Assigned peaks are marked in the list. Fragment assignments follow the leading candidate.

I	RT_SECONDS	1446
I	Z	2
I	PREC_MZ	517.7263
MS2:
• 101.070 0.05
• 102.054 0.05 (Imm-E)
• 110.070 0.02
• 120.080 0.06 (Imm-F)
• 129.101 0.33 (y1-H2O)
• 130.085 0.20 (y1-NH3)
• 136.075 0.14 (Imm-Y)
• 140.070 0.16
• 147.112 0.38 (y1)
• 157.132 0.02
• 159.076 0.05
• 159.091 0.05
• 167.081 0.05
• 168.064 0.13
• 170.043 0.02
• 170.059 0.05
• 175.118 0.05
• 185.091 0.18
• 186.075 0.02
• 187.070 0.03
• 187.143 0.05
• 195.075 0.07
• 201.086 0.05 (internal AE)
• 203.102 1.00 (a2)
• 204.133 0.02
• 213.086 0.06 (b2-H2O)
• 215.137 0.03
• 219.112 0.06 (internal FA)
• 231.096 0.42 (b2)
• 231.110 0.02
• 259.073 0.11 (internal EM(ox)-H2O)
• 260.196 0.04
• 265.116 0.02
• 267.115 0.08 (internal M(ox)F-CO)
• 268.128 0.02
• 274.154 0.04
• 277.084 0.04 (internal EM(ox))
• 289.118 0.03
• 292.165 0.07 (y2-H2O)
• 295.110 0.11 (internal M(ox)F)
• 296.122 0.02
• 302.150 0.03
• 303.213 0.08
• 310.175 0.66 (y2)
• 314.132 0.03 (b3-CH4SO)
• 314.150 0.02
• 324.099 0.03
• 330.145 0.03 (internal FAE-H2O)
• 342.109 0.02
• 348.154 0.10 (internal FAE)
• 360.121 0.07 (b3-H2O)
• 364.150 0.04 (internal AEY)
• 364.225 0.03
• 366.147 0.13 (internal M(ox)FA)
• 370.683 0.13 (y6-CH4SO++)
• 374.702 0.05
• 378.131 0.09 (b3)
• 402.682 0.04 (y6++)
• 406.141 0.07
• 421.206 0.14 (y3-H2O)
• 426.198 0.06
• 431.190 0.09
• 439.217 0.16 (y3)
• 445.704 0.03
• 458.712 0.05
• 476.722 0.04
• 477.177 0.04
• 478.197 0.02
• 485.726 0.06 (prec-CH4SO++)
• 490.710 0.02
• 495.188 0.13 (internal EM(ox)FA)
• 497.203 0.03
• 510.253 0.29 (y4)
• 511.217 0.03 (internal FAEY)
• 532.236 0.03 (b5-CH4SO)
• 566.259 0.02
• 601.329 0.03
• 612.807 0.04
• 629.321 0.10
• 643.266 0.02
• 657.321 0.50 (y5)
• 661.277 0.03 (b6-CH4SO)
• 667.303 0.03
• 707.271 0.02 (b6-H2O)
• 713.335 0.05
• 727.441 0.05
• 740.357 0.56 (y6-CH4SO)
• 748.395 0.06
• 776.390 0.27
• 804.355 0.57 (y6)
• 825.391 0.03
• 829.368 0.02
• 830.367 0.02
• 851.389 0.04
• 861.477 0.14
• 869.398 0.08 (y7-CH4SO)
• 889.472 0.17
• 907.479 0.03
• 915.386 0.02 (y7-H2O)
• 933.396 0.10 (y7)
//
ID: TEM(ox)FAEYK, probability 99%
Modifications: oxidation on M3; Formula: C46H67N9O16S; Monoisotopic mass: 1033.4426 Da; Intensity explained: 70%; Backbone bonds with an ion: 7 of 7; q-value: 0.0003; Protein: DNA polymerase I (polA, A5FJH6); Location: 71-78; Organism: Flavobacterium johnsoniae; Order taken from the database: none

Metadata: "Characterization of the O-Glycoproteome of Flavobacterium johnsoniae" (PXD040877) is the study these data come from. The origin of the sample is Flavobacterium johnsoniae UW101. Experimental condition: strain: UW101; material: soluble fraction; extract: SDS-PAGE gel bands, trypsin digest. enzyme=trypsin. MS/MS acquired on Orbitrap Fusion Lumos.